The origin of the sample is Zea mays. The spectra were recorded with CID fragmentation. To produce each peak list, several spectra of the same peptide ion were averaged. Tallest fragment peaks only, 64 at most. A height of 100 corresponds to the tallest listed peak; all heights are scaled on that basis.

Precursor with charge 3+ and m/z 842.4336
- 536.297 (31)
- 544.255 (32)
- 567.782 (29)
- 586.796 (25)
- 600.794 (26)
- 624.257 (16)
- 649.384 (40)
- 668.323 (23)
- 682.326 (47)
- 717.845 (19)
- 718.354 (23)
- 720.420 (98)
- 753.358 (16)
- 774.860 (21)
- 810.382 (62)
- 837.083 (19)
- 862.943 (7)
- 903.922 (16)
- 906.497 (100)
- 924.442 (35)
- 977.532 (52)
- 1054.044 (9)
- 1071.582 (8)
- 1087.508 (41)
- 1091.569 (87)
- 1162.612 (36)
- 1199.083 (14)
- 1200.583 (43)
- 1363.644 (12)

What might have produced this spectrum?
{"GAGFSGFKATYIYANAWAIEFIK": 0.99}

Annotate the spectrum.
y_4	536.297
b_11++	544.255
b_12++	600.794
b_7	624.257
y_5	649.384
b_13++	682.326
b_14++	717.845
b_14++ 13C	718.354
y_6	720.420
b_15++	774.860
b_16++	810.382
y_7	906.497
b_10	924.442
y_8	977.532
b_11	1087.508
y_9	1091.569
y_10	1162.612
y_21++	1199.083
b_12	1200.583
b_13	1363.644